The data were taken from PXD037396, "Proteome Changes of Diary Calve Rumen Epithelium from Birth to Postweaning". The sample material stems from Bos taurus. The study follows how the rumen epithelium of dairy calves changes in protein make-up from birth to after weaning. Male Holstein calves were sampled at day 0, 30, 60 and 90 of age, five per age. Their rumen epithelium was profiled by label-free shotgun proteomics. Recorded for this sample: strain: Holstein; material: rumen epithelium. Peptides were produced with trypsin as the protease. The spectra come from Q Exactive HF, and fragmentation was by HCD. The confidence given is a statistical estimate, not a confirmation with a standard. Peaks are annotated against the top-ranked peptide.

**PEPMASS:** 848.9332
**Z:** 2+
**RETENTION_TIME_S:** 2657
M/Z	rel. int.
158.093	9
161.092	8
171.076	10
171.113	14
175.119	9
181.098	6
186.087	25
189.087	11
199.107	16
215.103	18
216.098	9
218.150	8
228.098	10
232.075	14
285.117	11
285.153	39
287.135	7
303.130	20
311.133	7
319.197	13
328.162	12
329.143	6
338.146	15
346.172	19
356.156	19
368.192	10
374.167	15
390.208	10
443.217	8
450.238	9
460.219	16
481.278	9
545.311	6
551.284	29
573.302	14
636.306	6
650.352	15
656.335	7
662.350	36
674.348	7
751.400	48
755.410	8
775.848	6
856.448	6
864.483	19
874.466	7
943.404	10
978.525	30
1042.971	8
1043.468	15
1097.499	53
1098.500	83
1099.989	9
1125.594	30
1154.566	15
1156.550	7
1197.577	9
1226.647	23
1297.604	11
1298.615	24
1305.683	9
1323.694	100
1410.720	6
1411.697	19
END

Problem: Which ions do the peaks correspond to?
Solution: {"1323.69": "y12", "751.40": "y7", "662.35": "y12++", "1125.59": "y10", "978.53": "y9", "551.28": "y5", "186.09": "internal GGA", "1226.65": "y11", "303.13": "b4", "356.16": "b5-H2O", "346.17": "a5", "864.48": "y8", "199.11": "internal PT", "460.22": "internal PTFN", "650.35": "y6", "374.17": "b5", "573.30": "internal PTFNI", "171.11": "internal PT-CO", "319.20": "y3", "285.12": "b4-H2O", "189.09": "b2", "171.08": "b2-H2O", "228.10": "b3-H2O", "216.10": "internal TGG", "1305.68": "y12-H2O", "450.24": "y4", "161.09": "a2", "218.15": "y2", "674.35": "internal PTFNIT", "287.14": "internal TGGA", "181.10": "internal PT-H2O"}

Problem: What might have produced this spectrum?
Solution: STGGAPTFNITVTMTAK
Chance of being right: 99%
Could also be: none in contention

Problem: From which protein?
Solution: Profilin-1 (PFN1, P02584), residues 92 to 108; number of other genes with the same peptide: 1.

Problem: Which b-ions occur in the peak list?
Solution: b2, b4 and b5.

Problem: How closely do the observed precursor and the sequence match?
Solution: The calculated value is m/z 848.9324, and the resulting error is +1.0 ppm.

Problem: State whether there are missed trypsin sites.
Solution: Missed sites: 0.